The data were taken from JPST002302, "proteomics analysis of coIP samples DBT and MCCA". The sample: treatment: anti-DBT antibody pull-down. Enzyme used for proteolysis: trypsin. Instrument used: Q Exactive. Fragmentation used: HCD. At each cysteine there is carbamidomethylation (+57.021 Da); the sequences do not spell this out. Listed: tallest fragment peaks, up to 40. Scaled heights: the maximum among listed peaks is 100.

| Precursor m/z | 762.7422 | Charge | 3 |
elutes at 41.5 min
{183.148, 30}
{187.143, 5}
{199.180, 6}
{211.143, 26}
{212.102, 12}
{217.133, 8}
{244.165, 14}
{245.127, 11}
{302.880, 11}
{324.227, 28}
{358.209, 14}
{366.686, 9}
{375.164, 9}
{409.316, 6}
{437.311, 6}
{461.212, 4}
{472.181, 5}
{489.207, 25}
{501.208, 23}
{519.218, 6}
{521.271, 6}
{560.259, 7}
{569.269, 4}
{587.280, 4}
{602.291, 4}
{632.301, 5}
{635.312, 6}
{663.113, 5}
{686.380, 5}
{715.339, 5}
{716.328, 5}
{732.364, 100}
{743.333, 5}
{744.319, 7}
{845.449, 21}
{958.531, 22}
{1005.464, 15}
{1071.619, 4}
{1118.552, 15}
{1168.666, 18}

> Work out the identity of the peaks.
244.165 -> y2, 358.209 -> y3, 521.271 -> y4, 635.312 -> y5, 732.364 -> y6, 366.686 -> y6++, 845.449 -> y7, 958.531 -> y8, 1071.619 -> y9, 1168.666 -> y10, 519.218 -> b5, 632.301 -> b6, 1005.464 -> b9, 1118.552 -> b10, 715.339 -> y6-NH3, 501.208 -> b5-H2O, 743.333 -> b7-H2O, 744.319 -> b7-NH3, 183.148 -> internal LP-CO, 211.143 -> internal LP, 212.102 -> internal PN, 217.133 -> internal PF-CO, 245.127 -> internal PF, 324.227 -> internal LPI, 375.164 -> internal PNY, 437.311 -> internal LPIL, 489.207 -> internal PNYN

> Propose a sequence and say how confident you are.
EGFNALEPFLPILIPNYNPK
Est. probability: 99%

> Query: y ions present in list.
y2, y3, y4, y5, y6, y7, y8, y9 and y10.

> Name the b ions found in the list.
b5, b6, b9 and b10.

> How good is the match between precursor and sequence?
That is an error of -2.1 ppm, since the calculated m/z is 762.7438.